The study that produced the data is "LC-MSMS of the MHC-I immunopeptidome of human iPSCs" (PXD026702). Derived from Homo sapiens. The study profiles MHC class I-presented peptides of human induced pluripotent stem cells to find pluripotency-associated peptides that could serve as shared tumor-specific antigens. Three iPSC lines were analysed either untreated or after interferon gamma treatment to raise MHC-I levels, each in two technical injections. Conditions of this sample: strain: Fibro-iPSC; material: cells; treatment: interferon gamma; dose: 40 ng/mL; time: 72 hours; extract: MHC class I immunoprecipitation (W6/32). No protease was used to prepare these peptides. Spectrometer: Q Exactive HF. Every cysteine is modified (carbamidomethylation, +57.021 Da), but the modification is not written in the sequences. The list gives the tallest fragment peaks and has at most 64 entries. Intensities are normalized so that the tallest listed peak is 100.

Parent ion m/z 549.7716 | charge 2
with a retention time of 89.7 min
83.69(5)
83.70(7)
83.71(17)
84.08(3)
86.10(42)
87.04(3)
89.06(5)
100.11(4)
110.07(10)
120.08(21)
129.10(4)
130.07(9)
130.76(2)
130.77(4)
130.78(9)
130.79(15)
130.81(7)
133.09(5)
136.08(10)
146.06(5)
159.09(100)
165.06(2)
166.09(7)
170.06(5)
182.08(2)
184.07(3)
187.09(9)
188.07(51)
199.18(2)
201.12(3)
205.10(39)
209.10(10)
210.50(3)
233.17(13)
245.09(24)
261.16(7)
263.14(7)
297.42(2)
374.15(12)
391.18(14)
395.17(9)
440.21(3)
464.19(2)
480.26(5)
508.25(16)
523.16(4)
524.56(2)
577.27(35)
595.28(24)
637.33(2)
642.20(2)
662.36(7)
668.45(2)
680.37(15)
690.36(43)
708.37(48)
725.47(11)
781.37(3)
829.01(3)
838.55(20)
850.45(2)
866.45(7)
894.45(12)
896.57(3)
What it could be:
- HAADLSLWW, 99%
Modified residues: none
Elemental formula: C53H71N13O13
Matched intensity: 56%
Bonds covered: 6 of 8
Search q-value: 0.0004
Protein: Solute carrier family 15 member 4 (SLC15A4, Q8N697)
Observed mass: 1097.529 Da
Fragment matches:
- 86.10: immonium L/I
- 110.07: immonium H
- 159.09: immonium W
- 187.09: y1-H2O
- 201.12: internal-LS
- 205.10: y1
- 209.10: b2
- 391.18: y2
- 395.17: b4
- 480.26: a5
- 508.25: b5
- 577.27: b6-H2O
- 595.28: b6
- 680.37: a7
- 690.36: b7-H2O
- 708.37: b7
- 866.45: a8
- 894.45: b8